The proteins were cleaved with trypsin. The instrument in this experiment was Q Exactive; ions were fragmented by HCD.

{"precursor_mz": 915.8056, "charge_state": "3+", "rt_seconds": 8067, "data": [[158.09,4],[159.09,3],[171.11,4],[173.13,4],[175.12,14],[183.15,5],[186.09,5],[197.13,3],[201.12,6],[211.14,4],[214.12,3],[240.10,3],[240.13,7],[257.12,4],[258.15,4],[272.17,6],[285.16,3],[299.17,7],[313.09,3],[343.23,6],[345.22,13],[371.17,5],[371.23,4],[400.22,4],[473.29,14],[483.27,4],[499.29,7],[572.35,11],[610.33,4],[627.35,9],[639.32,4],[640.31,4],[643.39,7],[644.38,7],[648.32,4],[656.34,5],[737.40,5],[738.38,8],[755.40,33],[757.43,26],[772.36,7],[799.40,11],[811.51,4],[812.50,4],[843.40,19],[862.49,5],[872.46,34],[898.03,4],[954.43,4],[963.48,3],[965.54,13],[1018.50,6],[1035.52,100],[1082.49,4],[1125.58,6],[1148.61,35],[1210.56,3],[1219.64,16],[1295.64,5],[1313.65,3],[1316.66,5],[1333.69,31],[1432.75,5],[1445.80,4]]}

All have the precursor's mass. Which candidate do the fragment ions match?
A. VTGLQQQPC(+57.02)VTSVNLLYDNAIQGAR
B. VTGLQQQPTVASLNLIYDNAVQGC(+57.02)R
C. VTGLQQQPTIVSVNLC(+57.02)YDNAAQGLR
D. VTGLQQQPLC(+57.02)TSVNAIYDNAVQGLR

Choice D (VTGLQQQPLC(+57.02)TSVNAIYDNAVQGLR). A count of matched b and y ions gives 7 for A, 7 for B, 9 for C and 22 for D.

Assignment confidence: 0.99
Fragment ions: 1035.52 (y9); 1148.61 (y10); 872.46 (y8); 755.40 (b7); 1333.69 (y12); 757.43 (y7); 1219.64 (y11); 175.12 (y1); 473.29 (y4); 345.22 (y3); 965.54 (b9); 572.35 (y5); 627.35 (b6); 738.38 (b7-NH3); 299.17 (internal-GLQ); 499.29 (b5); 240.13 (b3-H2O); 643.39 (y6); 343.23 (a4); 1018.50 (y9-NH3); 1125.58 (b10); 201.12 (b2); 1295.64 (b12-H2O); 1316.66 (y12-NH3); 183.15 (internal-PL-CO); 186.09 (internal-NA); 371.17 (internal-PLC(+57.02)); 737.40 (b7-H2O); 1432.75 (y13); 371.23 (b4); 158.09 (y1-NH3); 257.12 (internal-QQ); 211.14 (internal-PL); 610.33 (y11(2+)); 258.15 (b3); 171.11 (internal-GL); 400.22 (internal-TGLQ); 173.13 (a2); 214.12 (internal-VN); 285.16 (internal-VNA); 1313.65 (b12)